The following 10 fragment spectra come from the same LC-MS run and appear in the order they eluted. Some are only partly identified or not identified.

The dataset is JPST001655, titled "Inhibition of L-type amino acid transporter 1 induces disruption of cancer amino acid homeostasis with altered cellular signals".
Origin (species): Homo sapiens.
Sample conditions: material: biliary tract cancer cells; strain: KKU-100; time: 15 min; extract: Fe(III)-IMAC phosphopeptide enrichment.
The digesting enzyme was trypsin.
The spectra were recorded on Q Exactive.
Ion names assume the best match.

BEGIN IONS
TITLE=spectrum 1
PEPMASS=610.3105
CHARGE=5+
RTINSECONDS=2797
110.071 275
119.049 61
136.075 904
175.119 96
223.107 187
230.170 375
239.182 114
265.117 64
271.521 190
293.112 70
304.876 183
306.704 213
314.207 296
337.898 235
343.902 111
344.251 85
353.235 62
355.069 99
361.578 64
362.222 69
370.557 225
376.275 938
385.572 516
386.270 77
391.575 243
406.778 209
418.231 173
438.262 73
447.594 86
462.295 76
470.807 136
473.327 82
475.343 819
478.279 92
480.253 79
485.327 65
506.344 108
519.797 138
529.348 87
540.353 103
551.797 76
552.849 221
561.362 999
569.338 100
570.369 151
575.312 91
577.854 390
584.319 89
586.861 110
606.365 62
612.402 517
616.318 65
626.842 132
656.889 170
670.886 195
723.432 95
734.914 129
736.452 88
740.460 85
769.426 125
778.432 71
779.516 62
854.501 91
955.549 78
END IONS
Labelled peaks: y(1) +K(tmt) (376.275) | y(2) +V (475.343) | y(3) +H (612.402) | y(3)^2 (306.704) | y(4) +Q (740.460) | y(5) +N (854.501) | y(6) +T (955.549) | y(6)^2 (478.279) | y(7)^2 +M(ox) (551.797) | y(8)^2 +E (616.318) | b(1) +(tmt)-R (386.270) | b(4)^2 +K(tmt)S(ph)Q (519.797) | b(6)^2 +VN(deam) (626.842) | b(6)^3 (418.231) | b(8)^3 +GE (480.253) | y(4)-17 (723.432) | y(4)-17^2 (362.222) | y(8)-64^2 (584.319) | b(3)-98^2 (406.778) | b(4)-98^2 (470.807) | b(6)-98^2 (577.854) | b(7)-98^2 (606.365) | b(8)-98^2 (670.886) | b(10)-98^2 (734.914) | b(11)-98^2 (778.432) | int YE-28 (265.117) | int YE (293.112) | Imm-H (110.071) | Imm-Y (136.075) | cleaved tag (230.170)
Best hit: (tmt)-RK(tmt)S(ph)QVN(deam)GEAGSYEM(ox)TNQHVK(tmt)
Match probability: 90%
Modified residues: a TMT 6/10/11-plex tag on the N-terminus, a TMT 6/10/11-plex tag on K2, phosphorylation on S3, deamidation on N6, oxidation on M14 and a TMT 6/10/11-plex tag on K20 | Precursor mass error: +0.3 ppm

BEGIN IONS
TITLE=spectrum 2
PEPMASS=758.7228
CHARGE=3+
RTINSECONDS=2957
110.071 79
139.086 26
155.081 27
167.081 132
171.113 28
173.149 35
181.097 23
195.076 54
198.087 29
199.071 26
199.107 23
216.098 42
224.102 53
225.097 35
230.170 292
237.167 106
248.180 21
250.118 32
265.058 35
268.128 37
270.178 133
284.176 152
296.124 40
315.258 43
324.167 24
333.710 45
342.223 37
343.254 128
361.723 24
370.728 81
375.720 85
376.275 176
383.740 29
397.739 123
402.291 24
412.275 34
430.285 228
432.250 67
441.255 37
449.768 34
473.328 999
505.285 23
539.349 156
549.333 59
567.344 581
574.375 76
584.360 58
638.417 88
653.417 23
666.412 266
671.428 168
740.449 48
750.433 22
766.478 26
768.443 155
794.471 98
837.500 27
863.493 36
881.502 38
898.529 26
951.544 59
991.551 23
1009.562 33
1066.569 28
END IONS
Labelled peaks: y(1) +K(tmt) (376.275) | y(2) +P (473.328) | y(2)^2 (237.167) | y(3) +T (574.375) | y(4) +P (671.428) | b(1) +(tmt)-L (343.254) | b(2) +S (430.285) | b(3) +H (567.344) | b(3)^2 (284.176) | b(4) +V (666.412) | b(4)^2 (333.710) | b(5) +Q (794.471) | b(5)^2 (397.739) | b(6) +S (881.502) | b(6)^2 (441.255) | b(7) +Q (1009.562) | b(7)^2 (505.285) | y(4)-18 (653.417) | y(5)-98 (740.449) | y(5)-98^2 (370.728) | y(6)-98 (837.500) | y(8)-98 (951.544) | b(2)-18 (412.275) | b(3)-18 (549.333) | b(6)-18 (863.493) | b(6)-18^2 (432.250) | b(7)-18 (991.551) | a(1) (315.258) | a(2) (402.291) | a(3) (539.349) | a(4) (638.417) | a(5) (766.478) | int GP (155.081) | int PT-28 (171.113) | int PT-18 (181.097) | int QS-18 (198.087) | int PT (199.107) | int QS (216.098) | int SH (225.097) | int PS(ph) (265.058) | int SHV (324.167) | Imm-H (110.071) | cleaved tag (230.170)
Best hit: (tmt)-LSHVQSQTNGGPS(ph)PTPK(tmt) picked at isotope +1
Match probability: 98%
Modified residues: a TMT 6/10/11-plex tag on the N-terminus, phosphorylation on S13 and a TMT 6/10/11-plex tag on K17

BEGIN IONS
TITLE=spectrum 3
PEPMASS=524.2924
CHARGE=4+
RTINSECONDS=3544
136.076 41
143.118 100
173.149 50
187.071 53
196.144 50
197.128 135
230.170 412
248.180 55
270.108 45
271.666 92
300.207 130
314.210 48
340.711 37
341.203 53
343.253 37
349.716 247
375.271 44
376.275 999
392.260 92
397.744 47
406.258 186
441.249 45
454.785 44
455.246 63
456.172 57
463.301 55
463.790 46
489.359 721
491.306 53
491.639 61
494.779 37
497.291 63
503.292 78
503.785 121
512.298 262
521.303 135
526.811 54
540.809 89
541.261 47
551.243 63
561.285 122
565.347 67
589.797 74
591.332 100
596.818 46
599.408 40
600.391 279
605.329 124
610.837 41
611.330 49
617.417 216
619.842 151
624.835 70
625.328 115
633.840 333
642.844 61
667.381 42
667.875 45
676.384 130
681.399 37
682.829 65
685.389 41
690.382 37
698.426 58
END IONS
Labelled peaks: y(1) +K(tmt) (376.275) | y(2) +L (489.359) | y(3) +Q (617.417) | b(5)^2 (455.246) | b(7)^2 +PN(deam) (561.285) | b(8)^2 +G (589.797) | b(10)^2 +EG (682.829) | y(3)-18 (599.408) | y(3)-17 (600.391) | b(4)-98 (698.426) | b(4)-98^2 (349.716) | b(5)-98^2 (406.258) | b(6)-98^2 (454.785) | b(7)-98^2 (512.298) | b(8)-98^2 (540.809) | b(9)-98^2 (605.329) | b(10)-98^2 (633.840) | b(11)-98^2 (690.382) | int GE (187.071) | int PN(deam)G (270.108) | int PN(deam)GEG (456.172) | cleaved tag (230.170)
Best hit: (tmt)-RRS(ph)SLPN(deam)GEGLQLK(tmt)
Match probability: 90%
Modified residues: a TMT 6/10/11-plex tag on the N-terminus, phosphorylation on S3, deamidation on N7 and a TMT 6/10/11-plex tag on K14 | Precursor mass error: +0.2 ppm

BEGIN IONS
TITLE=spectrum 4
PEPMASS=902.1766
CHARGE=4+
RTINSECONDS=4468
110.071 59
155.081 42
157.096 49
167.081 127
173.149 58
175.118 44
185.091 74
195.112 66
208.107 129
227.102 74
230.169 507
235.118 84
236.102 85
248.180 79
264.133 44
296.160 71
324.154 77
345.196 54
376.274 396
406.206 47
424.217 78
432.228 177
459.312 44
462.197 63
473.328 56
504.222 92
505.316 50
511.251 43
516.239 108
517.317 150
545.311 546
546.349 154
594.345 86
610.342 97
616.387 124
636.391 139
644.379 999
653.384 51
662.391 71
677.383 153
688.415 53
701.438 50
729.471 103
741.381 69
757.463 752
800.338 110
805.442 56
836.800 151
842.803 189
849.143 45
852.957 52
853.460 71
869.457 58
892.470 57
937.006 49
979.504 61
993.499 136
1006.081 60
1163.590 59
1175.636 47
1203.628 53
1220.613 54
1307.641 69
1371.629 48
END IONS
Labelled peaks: y(1) +K(tmt) (376.274) | y(3) +SM(ox) (610.342) | y(4) +M (741.381) | y(11) (1371.629) | b(1) +(tmt)-D (345.196) | b(2) +S (432.228) | b(3) +L (545.311) | b(4) +V (644.379) | b(5) +L (757.463) | y(2)-64 (459.312) | y(4)-64 (677.383) | y(5)-64 (805.442) | y(6)-64 (892.470) | y(7)-64 (979.504) | y(9)-64 (1163.590) | y(10)-64 (1220.613) | y(11)-64 (1307.641) | a(3) (517.317) | a(4) (616.387) | a(5) (729.471) | int GP (155.081) | int PS-28 (157.096) | int PS-18 (167.081) | int PS (185.091) | int PP (195.112) | int PE (227.102) | int PPT (296.160) | int PPE (324.154) | int PPTQ (424.217) | int PPTQS (511.251) | cleaved tag (230.169)
Best hit: (tmt)-DSLVLPPTQSSSDSS(ph)PPEVSGPSSSQMSM(ox)K(tmt) picked at isotope +2
Match probability: 30%
Competing matches: (tmt)-DSLVLPPT(ph)QSSSDSSPPEVSGPSSSQM(ox)SMK(tmt) picked at isotope +2 (10%); (tmt)-DSLVLPPT(ph)QSSSDSSPPEVSGPSSSQMSM(ox)K(tmt) picked at isotope +2 (10%); (tmt)-DSLVLPPTQSS(ph)SDSSPPEVSGPSSSQMSM(ox)K(tmt) picked at isotope +2 (5%); something unlisted (45%)
Positional isomers that this scan does not fully resolve.

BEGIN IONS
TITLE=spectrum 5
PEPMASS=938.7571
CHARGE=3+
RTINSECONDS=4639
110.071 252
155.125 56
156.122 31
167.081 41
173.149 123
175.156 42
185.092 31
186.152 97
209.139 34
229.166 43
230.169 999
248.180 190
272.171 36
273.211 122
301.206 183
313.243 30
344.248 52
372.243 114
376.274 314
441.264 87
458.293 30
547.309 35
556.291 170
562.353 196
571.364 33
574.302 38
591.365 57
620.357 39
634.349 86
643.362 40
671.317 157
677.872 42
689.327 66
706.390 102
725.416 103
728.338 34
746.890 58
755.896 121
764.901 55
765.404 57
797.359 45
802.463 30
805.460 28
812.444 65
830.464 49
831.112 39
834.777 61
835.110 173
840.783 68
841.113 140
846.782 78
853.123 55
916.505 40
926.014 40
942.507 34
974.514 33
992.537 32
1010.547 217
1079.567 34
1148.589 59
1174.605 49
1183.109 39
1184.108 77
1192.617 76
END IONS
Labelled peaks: y(1) +K(tmt) (376.274) | y(2) +W (562.353) | y(3) +Y (725.416) | y(4) +S (812.444) | y(6) +PT (1010.547) | b(1) +(tmt)-A (301.206) | b(2) +A (372.243) | y(6)-18 (992.537) | y(7)-98 (1079.567) | b(3)-98 (441.264) | b(4)-98 (556.291) | b(5)-98 (671.317) | b(6)-98 (728.338) | b(9)-98^2 (643.362) | a(1) (273.211) | a(2) (344.248) | cleaved tag (230.169)
Best hit: (tmt)-AAS(ph)DDGSLK(tmt)SS(ph)S(ph)PTSYWK(tmt)
Match probability: 30%
Competing matches: (tmt)-AAS(ph)DDGSLK(tmt)S(ph)SS(ph)PTSYWK(tmt) (25%); (tmt)-AASDDGS(ph)LK(tmt)SS(ph)S(ph)PTSYWK(tmt) (20%); (tmt)-AASDDGS(ph)LK(tmt)S(ph)SS(ph)PTSYWK(tmt) (15%); something unlisted (10%)
Positional isomers that this scan does not fully resolve.

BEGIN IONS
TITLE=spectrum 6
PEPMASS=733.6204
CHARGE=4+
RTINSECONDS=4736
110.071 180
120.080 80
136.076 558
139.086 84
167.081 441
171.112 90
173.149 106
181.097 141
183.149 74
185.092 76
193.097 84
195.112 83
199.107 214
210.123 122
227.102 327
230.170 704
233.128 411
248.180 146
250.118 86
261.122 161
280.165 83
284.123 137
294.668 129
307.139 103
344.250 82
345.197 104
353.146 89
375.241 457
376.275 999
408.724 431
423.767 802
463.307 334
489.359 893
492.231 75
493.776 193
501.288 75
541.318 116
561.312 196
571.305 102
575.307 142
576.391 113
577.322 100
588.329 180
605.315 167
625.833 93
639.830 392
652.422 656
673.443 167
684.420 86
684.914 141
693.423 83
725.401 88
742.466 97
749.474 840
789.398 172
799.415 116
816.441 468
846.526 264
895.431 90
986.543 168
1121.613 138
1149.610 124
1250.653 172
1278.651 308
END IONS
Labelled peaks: y(1) +K(tmt) (376.275) | y(2) +L (489.359) | y(3) +Y (652.422) | y(4) +P (749.474) | y(4)^2 (375.241) | y(5) +P (846.526) | y(5)^2 (423.767) | b(3) +(tmt)-RSD (588.329) | b(3)^2 (294.668) | b(5) +LD (816.441) | b(5)^2 (408.724) | b(7) +LG (986.543) | b(7)^2 (493.776) | b(8) +Y (1149.610) | b(8)^2 (575.307) | b(9) +E (1278.651) | b(9)^2 (639.830) | b(3)-17 (571.305) | b(5)-17 (799.415) | a(8) (1121.613) | a(9) (1250.653) | int LG (171.112) | int PT-18 (181.097) | int PP (195.112) | int PT (199.107) | int EP (227.102) | int PY-28 (233.128) | int PY (261.122) | int PEG (284.123) | Imm-Y (136.076) | cleaved tag (230.170)
Best hit: (tmt)-RSDLDLGYEPEGSAS(ph)PTPPYLK(tmt) picked at isotope +1
Match probability: 40%
Competing matches: (tmt)-RSDLDLGYEPEGSASPT(ph)PPYLK(tmt) picked at isotope +1 (35%); (tmt)-RSDLDLGYEPEGS(ph)ASPTPPYLK(tmt) picked at isotope +1 (15%)
Positional isomers that this scan does not fully resolve.

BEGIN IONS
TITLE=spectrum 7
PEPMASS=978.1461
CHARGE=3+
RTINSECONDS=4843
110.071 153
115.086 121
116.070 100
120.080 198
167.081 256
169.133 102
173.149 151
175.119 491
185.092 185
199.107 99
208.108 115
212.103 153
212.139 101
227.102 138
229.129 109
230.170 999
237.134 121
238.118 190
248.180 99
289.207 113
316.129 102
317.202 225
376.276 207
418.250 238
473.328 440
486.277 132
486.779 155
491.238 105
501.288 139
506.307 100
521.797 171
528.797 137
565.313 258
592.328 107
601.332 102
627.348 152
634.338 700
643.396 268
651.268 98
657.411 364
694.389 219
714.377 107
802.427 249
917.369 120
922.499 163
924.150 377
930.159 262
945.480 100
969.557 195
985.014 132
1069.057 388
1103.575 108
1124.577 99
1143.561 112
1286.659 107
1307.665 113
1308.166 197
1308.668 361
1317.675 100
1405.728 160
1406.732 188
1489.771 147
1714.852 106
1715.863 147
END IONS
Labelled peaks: y(1) +R (175.119) | y(4) +FLA (506.307) | y(6) +ST (694.389) | y(8) +VE (922.499) | y(12) (1308.668) | y(13) +P (1405.728) | b(1) +(tmt)-S (317.202) | b(2) +T (418.250) | b(3) +F (565.313) | y(2)-17 (229.129) | y(16)-64 (1714.852) | b(4)-98 (634.338) | b(6)-98 (802.427) | a(1) (289.207) | Imm-F (120.080) | cleaved tag (230.170) | y(13) iso1 (1406.732) | y(16)-64 iso1 (1715.863)
Best hit: (tmt)-STFS(ph)PAPRPEM(ox)PGTVEVESTFLAR picked at isotope +1
Match probability: 90%
Modified residues: a TMT 6/10/11-plex tag on the N-terminus, phosphorylation on S4 and oxidation on M11 | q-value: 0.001

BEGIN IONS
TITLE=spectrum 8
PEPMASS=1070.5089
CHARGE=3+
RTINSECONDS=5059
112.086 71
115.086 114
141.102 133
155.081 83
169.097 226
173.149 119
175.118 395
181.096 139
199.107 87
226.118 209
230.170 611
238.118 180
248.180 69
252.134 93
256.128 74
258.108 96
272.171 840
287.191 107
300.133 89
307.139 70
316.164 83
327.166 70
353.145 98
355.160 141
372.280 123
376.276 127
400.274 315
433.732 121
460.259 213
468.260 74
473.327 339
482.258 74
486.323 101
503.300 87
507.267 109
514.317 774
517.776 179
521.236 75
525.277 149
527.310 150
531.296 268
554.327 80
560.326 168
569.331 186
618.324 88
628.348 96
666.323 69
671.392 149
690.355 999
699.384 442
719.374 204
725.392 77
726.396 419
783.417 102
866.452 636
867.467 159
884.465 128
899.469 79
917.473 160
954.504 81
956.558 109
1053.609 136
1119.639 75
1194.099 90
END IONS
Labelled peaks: y(1) +R (175.118) | y(2) +P (272.171) | y(9)^2 (618.324) | b(1) +(tmt)-G (287.191) | b(2) +L (400.274) | b(3) +N (514.317) | b(5) +PD (726.396) | b(6) +G (783.417) | y(5)-98 (525.277) | y(9)-98^2 (569.331) | b(7)-98 (866.452) | a(2) (372.280) | a(3) (486.323) | int PAS-18 (238.118) | int PAS (256.128) | Imm-R-17 (112.086) | cleaved tag (230.170)
Best hit: (tmt)-GLNPDGT(ph)PALSTLGGFS(ph)PASK(tmt)PSS(ph)PR
Match probability: 45%
Competing matches: (tmt)-GLNPDGT(ph)PALS(ph)TLGGFSPASK(tmt)PSS(ph)PR (15%); (tmt)-GLNPDGT(ph)PALSTLGGFS(ph)PASK(tmt)PS(ph)SPR (10%); (tmt)-GLNPDGT(ph)PALST(ph)LGGFSPASK(tmt)PSS(ph)PR (10%); something unlisted (20%)
Positional isomers that this scan does not fully resolve.

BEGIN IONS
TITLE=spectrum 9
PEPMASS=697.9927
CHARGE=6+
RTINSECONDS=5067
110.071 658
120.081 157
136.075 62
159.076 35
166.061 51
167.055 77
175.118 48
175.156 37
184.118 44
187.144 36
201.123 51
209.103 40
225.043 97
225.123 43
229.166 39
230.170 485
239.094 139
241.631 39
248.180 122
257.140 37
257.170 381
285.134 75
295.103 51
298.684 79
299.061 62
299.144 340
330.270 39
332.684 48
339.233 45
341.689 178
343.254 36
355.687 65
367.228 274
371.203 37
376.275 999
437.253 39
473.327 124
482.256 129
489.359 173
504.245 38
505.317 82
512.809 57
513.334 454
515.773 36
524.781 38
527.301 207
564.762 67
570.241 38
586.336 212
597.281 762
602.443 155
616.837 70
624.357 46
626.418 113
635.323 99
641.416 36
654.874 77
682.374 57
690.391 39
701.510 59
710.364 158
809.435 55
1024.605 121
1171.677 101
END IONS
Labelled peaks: y(1) +K(tmt) (376.275) | y(2) +H (513.334) | y(2)^2 (257.170) | y(3) +L (626.418) | y(9) (1024.605) | y(9)^2 (512.809) | y(10) +F (1171.677) | y(11)^2 +H (654.874) | y(12)^2 +A (690.391) | b(1) +(tmt)-H (367.228) | b(1)^2 (184.118) | b(2) +N(deam) (482.256) | b(2)^2 (241.631) | b(3) +D (597.281) | b(3)^2 (299.144) | b(4) +I (710.364) | b(4)^2 (355.687) | b(5) +V (809.435) | a(1) (339.233) | a(4) (682.374) | int GT (159.076) | int LS (201.123) | int AH (209.103) | int HF-28 (257.140) | int HF (285.134) | Imm-H (110.071) | Imm-F (120.081) | cleaved tag (230.170)
Best hit: (tmt)-HN(deam)DIVDS(ph)DS(ph)DAEDRGTLSAELTAAHFGGGGGLLHK(tmt) picked at isotope +1
Match probability: 90%
Modified residues: a TMT 6/10/11-plex tag on the N-terminus, deamidation on N2, phosphorylation on S7, phosphorylation on S9 and a TMT 6/10/11-plex tag on K35

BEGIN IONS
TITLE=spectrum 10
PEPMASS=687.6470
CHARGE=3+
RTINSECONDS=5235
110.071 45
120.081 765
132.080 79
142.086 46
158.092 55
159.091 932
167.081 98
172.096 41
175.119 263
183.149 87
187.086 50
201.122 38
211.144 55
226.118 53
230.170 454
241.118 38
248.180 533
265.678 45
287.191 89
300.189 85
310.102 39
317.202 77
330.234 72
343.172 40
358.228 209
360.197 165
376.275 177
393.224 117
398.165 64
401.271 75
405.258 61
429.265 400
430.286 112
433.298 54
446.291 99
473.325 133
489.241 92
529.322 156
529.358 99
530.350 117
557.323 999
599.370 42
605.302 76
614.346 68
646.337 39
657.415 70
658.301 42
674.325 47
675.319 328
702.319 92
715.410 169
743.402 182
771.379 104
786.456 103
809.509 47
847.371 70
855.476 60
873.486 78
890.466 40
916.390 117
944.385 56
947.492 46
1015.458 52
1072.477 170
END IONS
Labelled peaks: y(1) +R (175.119) | y(3) +GQ (360.197) | y(4) +E (489.241) | y(5) +W (675.319) | y(7) +GD (847.371) | b(1) +(tmt)-G (287.191) | b(2) +A (358.228) | b(3) +A (429.265) | b(4) +Q (557.323) | b(5) +W (743.402) | b(6) +F (890.466) | b(7) +G (947.492) | y(1)-17 (158.092) | y(3)-17 (343.172) | y(8)-98 (916.390) | y(9)-98 (1015.458) | y(10)-98 (1072.477) | a(2) (330.234) | a(3) (401.271) | a(5) (715.410) | Imm-F (120.081) | Imm-W (159.091) | cleaved tag (230.170)
Best hit: (tmt)-GAAQWFGVS(ph)GDWEGQR picked at isotope +1
Match probability: 99%
Modified residues: a TMT 6/10/11-plex tag on the N-terminus and phosphorylation on S9 | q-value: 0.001